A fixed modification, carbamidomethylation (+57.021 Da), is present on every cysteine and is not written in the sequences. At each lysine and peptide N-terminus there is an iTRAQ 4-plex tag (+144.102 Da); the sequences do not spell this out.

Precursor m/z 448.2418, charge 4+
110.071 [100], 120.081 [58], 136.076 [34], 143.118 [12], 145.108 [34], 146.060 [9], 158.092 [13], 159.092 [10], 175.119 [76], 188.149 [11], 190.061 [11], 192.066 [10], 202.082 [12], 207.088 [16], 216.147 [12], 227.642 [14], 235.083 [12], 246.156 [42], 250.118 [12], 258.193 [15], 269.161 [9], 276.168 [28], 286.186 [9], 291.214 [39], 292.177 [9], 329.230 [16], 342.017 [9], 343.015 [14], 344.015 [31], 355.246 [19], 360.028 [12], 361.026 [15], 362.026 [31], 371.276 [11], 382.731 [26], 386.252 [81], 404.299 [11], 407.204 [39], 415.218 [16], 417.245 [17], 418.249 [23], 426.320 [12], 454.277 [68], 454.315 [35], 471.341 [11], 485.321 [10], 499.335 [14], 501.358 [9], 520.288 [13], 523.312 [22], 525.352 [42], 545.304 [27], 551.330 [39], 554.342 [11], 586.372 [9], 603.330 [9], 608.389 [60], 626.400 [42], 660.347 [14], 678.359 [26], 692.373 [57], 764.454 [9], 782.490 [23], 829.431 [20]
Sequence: ALGISNFNHFQIER, 99%
Molecular formula: C78[13C]3H124N23[15N]O22
Explained intensity: 38%
From protein: Aldo-keto reductase family 1 member B7 (Akr1b7, P21300)
Location: 156-169
Neutral mass: 1788.938 Da
What each peak is:
- imm(H), 110.07
- imm(F), 120.08
- intact tag, 145.11
- y1-NH3, 158.09
- y1, 175.12
- a1, 188.15
- b1, 216.15
- b2, 329.23
- b3, 386.25
- y6²⁺, 415.22
- y3, 417.25
- a4, 471.34
- b4, 499.34
- y4, 545.30
- b5, 586.37
- b11-H2O²⁺, 678.36
- y5, 692.37
- y6, 829.43

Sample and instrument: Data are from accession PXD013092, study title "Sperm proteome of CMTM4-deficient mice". Source organism: Mus musculus. Sample conditions: material: sperm; itraq mix: Cmtm4 knockout and wild type. The digest was prepared with trypsin. Acquisition instrument: Q Exactive.